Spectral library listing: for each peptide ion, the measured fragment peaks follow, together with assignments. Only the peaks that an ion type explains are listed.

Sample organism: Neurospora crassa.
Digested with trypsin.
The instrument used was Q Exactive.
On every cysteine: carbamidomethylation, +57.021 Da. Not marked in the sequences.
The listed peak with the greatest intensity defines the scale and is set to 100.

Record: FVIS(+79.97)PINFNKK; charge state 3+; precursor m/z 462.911
peak 120.081 I=100.00 <imm F>
peak 129.103 I=21.55 <y1-H2O>
peak 130.086 I=5.76 <y1-NH3>
peak 147.113 I=7.08 <y1>
peak 219.150 I=31.62 <a2>
peak 247.144 I=5.43 <b2>
peak 389.252 I=3.56 <y3>
peak 465.263 I=2.71 <y8-H3PO4^2>
peak 536.317 I=3.67 <y4>
peak 633.339 I=3.75 <y5-NH3>
peak 650.364 I=11.05 <y5>
peak 763.451 I=2.65 <y6>
Assignment confidence: 99%